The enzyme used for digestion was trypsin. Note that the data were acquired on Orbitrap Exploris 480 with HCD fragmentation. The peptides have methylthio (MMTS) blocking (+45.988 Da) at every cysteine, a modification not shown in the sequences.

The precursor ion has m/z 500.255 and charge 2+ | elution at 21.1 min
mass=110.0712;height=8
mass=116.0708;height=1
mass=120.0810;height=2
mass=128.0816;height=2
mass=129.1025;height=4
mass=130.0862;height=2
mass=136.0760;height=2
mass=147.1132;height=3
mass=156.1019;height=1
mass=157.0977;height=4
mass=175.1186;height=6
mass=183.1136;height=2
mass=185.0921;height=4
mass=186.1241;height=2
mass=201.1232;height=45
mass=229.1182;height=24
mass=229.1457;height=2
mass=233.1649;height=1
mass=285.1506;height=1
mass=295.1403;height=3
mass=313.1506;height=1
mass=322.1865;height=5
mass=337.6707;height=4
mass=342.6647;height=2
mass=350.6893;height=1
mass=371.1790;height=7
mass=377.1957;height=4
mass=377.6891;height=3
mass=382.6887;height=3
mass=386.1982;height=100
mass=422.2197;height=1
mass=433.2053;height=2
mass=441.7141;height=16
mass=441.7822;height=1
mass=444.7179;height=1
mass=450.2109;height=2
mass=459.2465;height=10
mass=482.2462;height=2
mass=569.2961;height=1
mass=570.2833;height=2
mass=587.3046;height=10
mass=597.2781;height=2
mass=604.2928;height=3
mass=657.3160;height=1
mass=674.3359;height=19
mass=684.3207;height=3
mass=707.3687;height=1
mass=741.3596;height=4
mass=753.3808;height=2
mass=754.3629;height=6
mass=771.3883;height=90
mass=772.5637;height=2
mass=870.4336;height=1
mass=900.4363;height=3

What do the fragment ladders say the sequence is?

Given a precursor m/z of 500.255 and a charge of 2+, the neutral mass equals 998.495 Da.

y-ion ladder, read starting at the C-terminus, from H2O plus a proton (19.018):
y1 175.1186: +156.1008 = R
y2 322.1865: +147.0679 = F
y3 459.2465: +137.0600 = H
y4 587.3046: +128.0581 = Q
y5 674.3359: +87.0313 = S
y6 771.3883: +97.0524 = P
y7 900.4363: +129.0480 = E
Last y ion to MH+: 99.07 = V

Peptide matched to the spectrum: VEPSQHFR, computed mass 998.493 Da.

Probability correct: 0.99
Fragment annotation: 386.1982 [y6++], 771.3883 [y6+], 201.1232 [a2+], 229.1182 [b2+], 674.3359 [y5+], 441.7141 [y7-H2O++], 587.3046 [y4+], 459.2465 [y3+], 110.0712 [immonium H], 175.1186 [y1+], 754.3629 [y6-NH3+], 322.1865 [y2+], 337.6707 [y5++], 377.1957 [y6-H2O++], 157.0977 [int. PS-CO], 185.0921 [int. PS], 377.6891 [y6-NH3++], 295.1403 [int. PSQ-H2O], 900.4363 [y7+], 450.2109 [int. PSQH], 753.3808 [y6-H2O+], 597.2781 [int. PSQHF], 570.2833 [y4-NH3+], 120.0810 [immonium F], 657.3160 [y5-NH3+], 313.1506 [int. PSQ], 569.2961 [y4-H2O+]